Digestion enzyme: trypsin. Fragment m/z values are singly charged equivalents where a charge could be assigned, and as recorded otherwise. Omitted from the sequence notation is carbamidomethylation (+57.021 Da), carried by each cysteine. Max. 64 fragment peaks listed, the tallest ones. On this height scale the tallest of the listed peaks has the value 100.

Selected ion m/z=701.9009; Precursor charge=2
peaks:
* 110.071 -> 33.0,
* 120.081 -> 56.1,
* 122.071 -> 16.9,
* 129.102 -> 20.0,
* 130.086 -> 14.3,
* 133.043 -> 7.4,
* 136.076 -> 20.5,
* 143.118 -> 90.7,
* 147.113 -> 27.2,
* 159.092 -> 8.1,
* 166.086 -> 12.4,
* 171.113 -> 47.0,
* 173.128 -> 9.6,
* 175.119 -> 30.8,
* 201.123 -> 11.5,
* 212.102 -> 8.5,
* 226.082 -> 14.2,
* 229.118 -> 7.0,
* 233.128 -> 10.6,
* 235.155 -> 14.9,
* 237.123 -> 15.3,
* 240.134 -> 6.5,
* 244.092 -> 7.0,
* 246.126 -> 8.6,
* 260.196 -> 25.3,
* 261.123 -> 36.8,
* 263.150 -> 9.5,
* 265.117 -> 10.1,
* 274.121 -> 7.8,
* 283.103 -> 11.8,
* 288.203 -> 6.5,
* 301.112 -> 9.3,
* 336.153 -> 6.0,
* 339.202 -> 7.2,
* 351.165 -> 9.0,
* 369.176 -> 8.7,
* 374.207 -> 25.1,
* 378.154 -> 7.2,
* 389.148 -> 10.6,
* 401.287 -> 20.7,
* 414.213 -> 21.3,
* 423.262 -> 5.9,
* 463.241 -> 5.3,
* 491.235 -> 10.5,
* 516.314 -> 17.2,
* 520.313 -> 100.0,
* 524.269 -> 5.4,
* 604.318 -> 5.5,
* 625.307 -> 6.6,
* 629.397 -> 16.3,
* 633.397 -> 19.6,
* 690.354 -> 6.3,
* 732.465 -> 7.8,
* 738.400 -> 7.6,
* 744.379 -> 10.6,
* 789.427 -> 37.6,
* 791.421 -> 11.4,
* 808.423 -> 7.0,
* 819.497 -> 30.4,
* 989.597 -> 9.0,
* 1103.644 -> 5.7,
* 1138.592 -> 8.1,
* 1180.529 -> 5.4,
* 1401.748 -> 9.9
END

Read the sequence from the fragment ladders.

Since the precursor at m/z 701.9009 has charge 2+, its neutral mass is 1401.787 Da.

Take water plus a proton (19.018) as the start and read the y series from the C-terminus:
y1 147.113: +128.095 = K
y2 260.196: +113.083 = L/I
y3 423.262: +163.066 = Y
y4 520.313: +97.051 = P
y5 633.397: +113.084 = L/I
y6 732.465: +99.068 = V
y7 819.497: +87.032 = S
y9 989.597: +170.100 = a gap, perhaps A + V, or G + L/I
y10 1103.644: +114.047 = N
MH+ exceeds the last y ion by 299.15, corresponding to a gap, perhaps L/I + W

These steps get as far as {299.15}N{170.100}SVLPYLK, leaving the gaps open. I and L are not distinguished.

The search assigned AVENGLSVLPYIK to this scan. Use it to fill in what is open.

Gap 299.15 -> AVE (299.148)
Gap 170.100 -> GL (170.106)
Whole peptide: calculated 1401.787 Da, measured 1401.787.

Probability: 0.99
Identified fragments:
147.113,y1
260.196,y2
423.262,y3
520.313,y4
633.397,y5
732.465,y6
819.497,y7
989.597,y9
1103.644,y10
171.113,b2
129.102,y1-H2O
130.086,y1-NH3
143.118,a2
283.103,int ENG-H2O
301.112,int ENG
374.207,int LPY
136.076,imm. Y